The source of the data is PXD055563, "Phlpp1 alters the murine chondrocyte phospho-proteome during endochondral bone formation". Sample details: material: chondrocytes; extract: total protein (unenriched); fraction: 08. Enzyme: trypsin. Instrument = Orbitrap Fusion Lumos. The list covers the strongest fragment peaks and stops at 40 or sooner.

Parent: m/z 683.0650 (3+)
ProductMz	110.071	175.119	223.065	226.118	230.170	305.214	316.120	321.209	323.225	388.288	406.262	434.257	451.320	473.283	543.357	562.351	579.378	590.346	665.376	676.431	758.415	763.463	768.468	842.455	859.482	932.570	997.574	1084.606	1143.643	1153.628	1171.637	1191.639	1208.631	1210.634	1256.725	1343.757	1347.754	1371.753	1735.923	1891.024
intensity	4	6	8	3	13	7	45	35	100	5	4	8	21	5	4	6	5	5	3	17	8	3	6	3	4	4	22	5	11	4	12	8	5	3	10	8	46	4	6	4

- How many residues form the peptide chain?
  Number of residues: 14.

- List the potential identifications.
  1. [TMTpro]-RVPGAPDSSLSPQK[TMTpro], almost certain, 99%

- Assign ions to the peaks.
  y1 = 451.320; y2 = 579.378; y3 = 676.431; y4 = 763.463; b7 = 997.574; b8 = 1084.606; b9 = 1171.637; b11 = 1371.753; y2-NH3 = 562.351; y6-H2O^2+ = 473.283; b2-NH3 = 543.357; b5-NH3 = 768.468; b9-H2O = 1153.628; a9 = 1143.643; a11 = 1343.757; int PGA = 226.118; cleaved tag = 305.214